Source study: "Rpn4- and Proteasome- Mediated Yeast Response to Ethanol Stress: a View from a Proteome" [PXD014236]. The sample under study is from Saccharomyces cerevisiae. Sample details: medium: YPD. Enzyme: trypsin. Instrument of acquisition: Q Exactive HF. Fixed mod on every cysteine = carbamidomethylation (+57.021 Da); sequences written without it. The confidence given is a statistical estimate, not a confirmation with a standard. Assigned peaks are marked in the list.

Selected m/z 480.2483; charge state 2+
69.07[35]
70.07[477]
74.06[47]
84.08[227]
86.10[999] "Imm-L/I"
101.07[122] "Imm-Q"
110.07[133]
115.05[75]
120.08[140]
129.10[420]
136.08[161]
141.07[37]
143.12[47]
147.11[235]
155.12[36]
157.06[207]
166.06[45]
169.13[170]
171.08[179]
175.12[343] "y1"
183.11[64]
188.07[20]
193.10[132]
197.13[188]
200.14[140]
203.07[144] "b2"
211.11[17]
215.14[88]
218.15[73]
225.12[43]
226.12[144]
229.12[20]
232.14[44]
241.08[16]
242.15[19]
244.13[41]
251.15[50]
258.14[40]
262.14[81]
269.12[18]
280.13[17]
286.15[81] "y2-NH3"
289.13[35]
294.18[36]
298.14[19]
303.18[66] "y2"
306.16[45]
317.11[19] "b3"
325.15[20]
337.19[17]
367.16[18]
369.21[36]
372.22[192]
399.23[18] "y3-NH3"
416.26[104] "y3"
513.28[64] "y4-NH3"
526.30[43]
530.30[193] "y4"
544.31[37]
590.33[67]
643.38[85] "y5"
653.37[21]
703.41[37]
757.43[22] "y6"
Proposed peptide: SDNLNLQR, firm
Explained intensity: 33%
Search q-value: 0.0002
Protein: Vacuolar protein 8 (VAC8, P39968)
Location: 58-65
Precursor neutral mass: 958.482 Da
Residues whose order the peaks leave open: S1-D2